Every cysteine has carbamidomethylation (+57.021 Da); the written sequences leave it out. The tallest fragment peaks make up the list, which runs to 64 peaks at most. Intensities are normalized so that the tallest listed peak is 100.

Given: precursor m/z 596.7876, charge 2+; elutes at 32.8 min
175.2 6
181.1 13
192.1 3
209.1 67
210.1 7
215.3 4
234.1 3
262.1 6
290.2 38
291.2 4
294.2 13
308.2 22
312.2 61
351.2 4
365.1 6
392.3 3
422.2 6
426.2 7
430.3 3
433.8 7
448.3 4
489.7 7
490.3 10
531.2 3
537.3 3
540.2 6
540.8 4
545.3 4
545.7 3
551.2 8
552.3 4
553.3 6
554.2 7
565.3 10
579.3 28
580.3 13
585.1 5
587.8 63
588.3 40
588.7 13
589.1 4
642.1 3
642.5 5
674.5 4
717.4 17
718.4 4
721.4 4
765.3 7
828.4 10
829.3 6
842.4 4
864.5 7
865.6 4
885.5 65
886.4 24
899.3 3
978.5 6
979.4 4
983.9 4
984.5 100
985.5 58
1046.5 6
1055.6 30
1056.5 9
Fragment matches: 181.1 (a_2); 209.1 (b_2); 290.2 (b_3-H2O); 294.2 (y_2); 308.2 (b_3); 351.2 (y_3); 365.1 (b_4); 551.2 (b_6); 587.8 (p-H2O^2); 642.5 (y_6); 828.4 (y_8); 829.3 (y_8 isotope); 842.4 (b_9); 885.5 (y_9); 886.4 (y_9 isotope); 899.3 (b_10); 984.5 (y_10); 985.5 (y_10 isotope); 1046.5 (b_11); 1055.6 (y_11); 1056.5 (y_11 isotope)
Putative peptide: HAVGGEYGAGFK
P(correct): 99%
Molecular formula: C54H77N15O16
Theoretical neutral mass: 1191.5673 Da
Precursor mass error: -5.6 ppm
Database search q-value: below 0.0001
Protein's organism: Prymnesium parvum

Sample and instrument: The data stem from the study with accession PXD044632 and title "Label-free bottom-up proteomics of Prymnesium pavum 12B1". This one is from Prymnesium parvum. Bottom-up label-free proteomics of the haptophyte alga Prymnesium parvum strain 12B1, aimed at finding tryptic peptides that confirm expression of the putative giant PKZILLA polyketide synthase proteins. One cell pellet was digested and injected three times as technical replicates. Sample details: strain: 12B1; material: lyophilized cell pellet; extract: tryptic peptides (urea/SDS lysate). Protease for the digest: trypsin. Mass spectrometer: Orbitrap Fusion. Fragmentation method: CID. Expect fragment mass errors of up to 0.5 m/z.